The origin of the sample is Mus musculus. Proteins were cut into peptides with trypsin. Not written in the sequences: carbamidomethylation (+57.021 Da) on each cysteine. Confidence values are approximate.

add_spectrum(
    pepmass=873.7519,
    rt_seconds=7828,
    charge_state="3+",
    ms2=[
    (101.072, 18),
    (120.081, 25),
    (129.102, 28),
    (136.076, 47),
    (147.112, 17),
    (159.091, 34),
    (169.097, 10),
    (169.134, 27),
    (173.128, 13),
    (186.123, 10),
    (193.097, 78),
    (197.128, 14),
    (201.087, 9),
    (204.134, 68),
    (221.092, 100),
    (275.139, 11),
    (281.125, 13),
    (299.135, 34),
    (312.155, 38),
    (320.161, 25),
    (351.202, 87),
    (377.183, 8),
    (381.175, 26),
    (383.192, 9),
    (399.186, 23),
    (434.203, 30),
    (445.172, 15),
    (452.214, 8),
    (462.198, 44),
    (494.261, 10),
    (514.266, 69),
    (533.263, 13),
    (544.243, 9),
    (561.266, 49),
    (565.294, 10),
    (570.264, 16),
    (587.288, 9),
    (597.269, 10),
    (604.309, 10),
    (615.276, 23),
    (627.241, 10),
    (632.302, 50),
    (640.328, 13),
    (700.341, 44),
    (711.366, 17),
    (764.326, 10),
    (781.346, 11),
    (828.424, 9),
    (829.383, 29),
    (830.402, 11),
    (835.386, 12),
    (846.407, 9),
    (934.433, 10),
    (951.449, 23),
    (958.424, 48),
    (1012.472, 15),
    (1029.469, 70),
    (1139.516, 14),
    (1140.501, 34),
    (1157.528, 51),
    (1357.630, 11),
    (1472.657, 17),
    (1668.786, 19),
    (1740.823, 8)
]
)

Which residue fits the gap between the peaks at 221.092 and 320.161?
The difference is 99.069, which corresponds to valine (V), residue mass 99.068.

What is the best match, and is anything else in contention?
* GYVPSNYVAPVDSIQAEEWYFGK, probability 0.99

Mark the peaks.
ion	m/z
immonium Q	101.072
immonium F	120.081
y1-H2O	129.102
immonium Y	136.076
y1	147.112
immonium W	159.091
AP internal	169.097
VP-CO internal	169.134
y2-H2O	186.123
a2	193.097
VP internal	197.128
AE internal	201.087
y2	204.134
b2	221.092
PSN-H2O internal	281.125
PSN internal	299.135
PVD internal	312.155
b3	320.161
y3	351.202
NYV internal	377.183
APVD internal	383.192
PVDS internal	399.186
EEW internal	445.172
PSNY internal	462.198
y4	514.266
PSNYV internal	561.266
y9-H2O(2+)	570.264
PSNYVA internal	632.302
PVDSIQ internal	640.328
y5	700.341
b7-NH3	764.326
b7	781.346
y6	829.383
b9-NH3	934.433
b9	951.449
y7	958.424
y8	1029.469
y9-H2O	1139.516
y9-NH3	1140.501
y9	1157.528
y11	1357.630
y12	1472.657
y14	1668.786

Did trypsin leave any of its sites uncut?
Missed sites: 0.

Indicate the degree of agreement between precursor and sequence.
The theoretical value, m/z 873.7516, yields a relative error of +0.4 ppm.